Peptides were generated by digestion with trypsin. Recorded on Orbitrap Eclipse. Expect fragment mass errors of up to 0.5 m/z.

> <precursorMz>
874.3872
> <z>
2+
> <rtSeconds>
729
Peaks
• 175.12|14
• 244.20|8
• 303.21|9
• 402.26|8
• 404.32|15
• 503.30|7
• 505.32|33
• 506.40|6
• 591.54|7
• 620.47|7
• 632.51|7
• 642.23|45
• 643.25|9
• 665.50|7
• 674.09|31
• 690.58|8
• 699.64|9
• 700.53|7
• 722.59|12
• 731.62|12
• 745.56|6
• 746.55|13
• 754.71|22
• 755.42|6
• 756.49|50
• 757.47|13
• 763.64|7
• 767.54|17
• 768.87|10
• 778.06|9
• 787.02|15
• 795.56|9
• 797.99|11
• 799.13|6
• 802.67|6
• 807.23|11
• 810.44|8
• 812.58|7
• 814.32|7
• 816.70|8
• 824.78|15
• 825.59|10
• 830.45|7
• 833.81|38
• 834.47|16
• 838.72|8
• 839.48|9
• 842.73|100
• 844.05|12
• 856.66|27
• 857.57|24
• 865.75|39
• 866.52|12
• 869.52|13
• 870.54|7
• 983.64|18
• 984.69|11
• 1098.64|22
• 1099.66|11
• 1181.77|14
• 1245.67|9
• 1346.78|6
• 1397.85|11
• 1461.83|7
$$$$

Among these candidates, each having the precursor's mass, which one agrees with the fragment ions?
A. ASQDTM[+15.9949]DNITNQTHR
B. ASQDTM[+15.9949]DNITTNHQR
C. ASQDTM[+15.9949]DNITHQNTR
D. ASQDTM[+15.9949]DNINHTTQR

The answer is ASQDTM[+15.9949]DNINHTTQR, option D. b and y ions with a match: 15 for A, 16 for B, 15 for C and 19 for D.

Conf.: 99%
Marked peaks: 175.12 [y(1)], 303.21 [y(2)], 404.32 [y(3)], 505.32 [y(4)], 642.23 [y(5)], 756.49 [y(6)], 869.52 [y(7)], 983.64 [y(8)], 1098.64 [y(9)], 1245.67 [y(10)], 1346.78 [y(11)], 674.09 [y(11)++], 1461.83 [y(12)], 731.62 [y(12)++], 795.56 [y(13)++], 402.26 [b(4)], 503.30 [b(5)], 865.75 [prec-H2O++], 506.40 [y(4) 13C], 643.25 [y(5) 13C], 757.47 [y(6) 13C], 870.54 [y(7) 13C], 984.69 [y(8) 13C], 1099.66 [y(9) 13C]